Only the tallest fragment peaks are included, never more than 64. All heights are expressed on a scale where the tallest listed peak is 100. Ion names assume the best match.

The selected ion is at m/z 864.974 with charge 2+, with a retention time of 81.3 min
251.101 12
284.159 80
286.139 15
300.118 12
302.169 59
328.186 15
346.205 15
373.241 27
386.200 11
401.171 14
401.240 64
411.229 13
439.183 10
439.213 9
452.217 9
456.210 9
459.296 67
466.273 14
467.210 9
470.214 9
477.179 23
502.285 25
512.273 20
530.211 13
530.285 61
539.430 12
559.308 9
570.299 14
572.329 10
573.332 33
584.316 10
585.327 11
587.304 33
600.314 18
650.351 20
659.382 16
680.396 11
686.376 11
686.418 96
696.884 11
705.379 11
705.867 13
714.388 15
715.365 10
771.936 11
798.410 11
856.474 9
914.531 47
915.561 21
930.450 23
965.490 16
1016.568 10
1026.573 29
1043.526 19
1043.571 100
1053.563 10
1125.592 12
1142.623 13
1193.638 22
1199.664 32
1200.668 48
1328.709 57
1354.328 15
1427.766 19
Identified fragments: 284.159 = b_3-H2O; 286.139 = VEG internal; 302.169 = b_3; 346.205 = y_3; 401.240 = b_4; 459.296 = y_4; 502.285 = a_5; 512.273 = b_5-H2O; 530.285 = b_5; 559.308 = a_6; 573.332 = y_5; 587.304 = b_6; 686.376 = b_7; 686.418 = y_6; 705.379 = y_13-H2O 2+; 705.867 = y_13-NH3 2+; 714.388 = y_13 2+; 856.474 = precursor-NH3 2+; 914.531 = y_8; 930.450 = b_9; 1043.526 = b_10; 1043.571 = y_9; 1142.623 = y_10; 1199.664 = y_11; 1328.709 = y_12; 1427.766 = y_13
Shortlist:
* TSLVEGVEN[Deamidated]ILNLQAK (98%)
Modifications: deamidation on N9; Cleavages seen: 11 of 15; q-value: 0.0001; Protein match: Ferritin (SAMN05444388_109126, A0A1M5S586); Species: Flavobacterium johnsoniae

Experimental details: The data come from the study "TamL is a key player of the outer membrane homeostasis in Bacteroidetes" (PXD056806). Sample origin: Flavobacterium johnsoniae. Sample conditions: medium: CYE medium. Enzymatic digestion was performed using trypsin. Mass spectrometer used: timsTOF Pro.